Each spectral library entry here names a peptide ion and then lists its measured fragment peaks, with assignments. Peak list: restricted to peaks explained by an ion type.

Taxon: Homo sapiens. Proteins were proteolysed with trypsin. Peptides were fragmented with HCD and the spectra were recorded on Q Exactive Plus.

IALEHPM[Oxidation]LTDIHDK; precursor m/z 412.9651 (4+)
102.06 5 immonium E
110.07 100 immonium H
129.10 43 y1-H2O
130.09 18 y1-NH3
147.11 30 y1
157.13 67 a2
185.13 18 b2
256.65 12 y4 2+
262.14 18 y2
366.18 6 internal-DIH
380.19 14 internal-LEH
399.20 22 y3
477.24 5 internal-LEHP
512.28 20 y4
543.27 11 y9 2+
574.25 7 internal-PM[Oxidation]LTD
627.31 11 y5
728.36 12 y6
841.45 8 y7
1021.53 17 y9-CH4SO
1085.53 13 y9
ID confidence: 0.99

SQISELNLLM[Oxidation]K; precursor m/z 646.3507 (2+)
102.06 8 immonium E
129.10 16 y1-H2O
130.09 6 y1-NH3
147.11 11 y1
188.10 5 a2
199.07 13 b2-NH3
216.10 100 b2
230.15 4 y2-CH4SO
294.15 15 y2
312.15 5 b3-NH3
329.18 7 b3
341.22 5 internal-LNL
343.23 4 y3-CH4SO
407.23 11 y3
444.21 5 internal-SELN
456.32 5 y4-CH4SO
520.32 6 y4
570.36 5 y5-CH4SO
634.36 9 y5
683.45 6 y6-CH4SO
747.45 7 y6
812.49 5 y7-CH4SO
876.49 5 y7
899.52 20 y8-CH4SO
963.52 19 y8
1012.61 13 y9-CH4SO
1076.60 10 y9
ID confidence: 0.99

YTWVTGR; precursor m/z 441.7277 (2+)
112.09 6 immonium R-NH3
131.08 6 internal-TG-CO
136.08 97 immonium Y
158.09 11 y1-NH3
159.08 5 internal-TG
159.09 52 immonium W
173.13 14 internal-VT-CO
175.12 48 y1
183.11 5 internal-VT-H2O
201.12 7 internal-VT
215.11 5 y2-NH3
232.14 8 y2
237.12 43 a2
258.16 11 internal-WV-CO
260.14 8 internal-TW-CO
265.12 7 b2
286.15 5 internal-WV
288.13 8 internal-TW
301.16 14 y5-NH3 2+
316.16 13 y3-NH3
333.19 37 y3
432.26 65 y4
601.31 5 y5-NH3
618.34 100 y5
701.37 5 y6-H2O
719.38 29 y6
ID confidence: 0.99

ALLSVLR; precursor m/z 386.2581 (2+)
157.13 93 a2
158.09 5 y1-NH3
159.11 2 internal-SV-CO
173.13 4 internal-LS-CO
175.12 42 y1
185.13 34 b2
187.11 3 internal-SV
199.18 10 internal-LL-CO
201.12 6 internal-LS
227.18 4 internal-LL
271.18 16 y2-NH3
282.18 9 internal-LSV-H2O
288.20 9 y2
300.19 4 internal-LSV
370.25 3 y3-NH3
456.29 3 y4-H2O
457.28 2 y4-NH3
474.30 77 y4
569.38 9 y5-H2O
587.39 100 y5
ID confidence: 0.85
Other candidates: ALLSVIR - 0.15

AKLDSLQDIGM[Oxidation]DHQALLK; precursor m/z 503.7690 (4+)
101.07 30 immonium Q
110.07 30 immonium H
129.10 100 y1-H2O
130.09 39 y1-NH3
147.11 62 y1
183.11 11 b2-NH3
200.14 14 b2
260.20 26 y2
298.14 8 internal-LDS-H2O
316.15 8 internal-LDS
373.28 7 y3
428.25 8 b4
444.32 8 y4
482.76 23 y9-CH4SO 2+
497.27 15 b5-H2O
514.76 38 y9 2+
515.28 37 b5
539.31 11 y10-CH4SO 2+
571.31 13 y10 2+
628.37 17 b6
628.82 9 y11 2+
684.34 9 y12-NH3 2+
709.44 11 y6
824.46 10 y7
871.45 8 b8
964.52 11 y9-CH4SO
ID confidence: 0.99